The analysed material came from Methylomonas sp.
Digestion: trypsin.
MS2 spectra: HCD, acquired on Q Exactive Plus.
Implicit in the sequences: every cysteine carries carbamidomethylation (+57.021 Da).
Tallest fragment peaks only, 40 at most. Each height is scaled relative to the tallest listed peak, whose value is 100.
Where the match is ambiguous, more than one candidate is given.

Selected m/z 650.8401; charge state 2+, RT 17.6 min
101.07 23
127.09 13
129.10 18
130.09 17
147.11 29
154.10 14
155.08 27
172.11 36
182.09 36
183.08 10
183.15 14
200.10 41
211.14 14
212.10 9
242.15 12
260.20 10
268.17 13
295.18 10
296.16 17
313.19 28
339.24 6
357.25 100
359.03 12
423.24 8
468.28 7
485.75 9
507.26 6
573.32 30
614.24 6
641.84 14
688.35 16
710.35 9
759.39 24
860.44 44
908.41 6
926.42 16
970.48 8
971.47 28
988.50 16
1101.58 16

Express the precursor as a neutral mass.
Using (m/z − 1.00728) × 2, the mass is 1299.666 Da.

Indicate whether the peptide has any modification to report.
The answer is no.

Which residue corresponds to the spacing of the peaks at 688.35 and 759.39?
The peaks are 71.04 apart, matching alanine (A) with residue mass 71.04.

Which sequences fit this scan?
QAIQTADSEPLK
Confidence: confident, 99%

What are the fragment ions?
357.25 (y3); 860.44 (y8); 200.10 (b2); 172.11 (a2); 182.09 (b2-H2O); 573.32 (y5); 147.11 (y1); 313.19 (b3); 971.47 (y9-NH3); 759.39 (y7); 101.07 (a1); 129.10 (y1-H2O); 296.16 (b3-NH3); 130.09 (y1-NH3); 688.35 (y6); 1101.58 (y10); 988.50 (y9); 926.42 (b9-H2O); 183.15 (int(PL-CO)); 211.14 (int(PL)); 641.84 (precursor-H2O++); 242.15 (int(IQ)); 183.08 (b2-NH3); 295.18 (b3-H2O); 260.20 (y2); 485.75 (y9-H2O++); 710.35 (b7-H2O); 970.48 (y9-H2O); 423.24 (b4-H2O); 468.28 (y4-H2O); 339.24 (y3-H2O)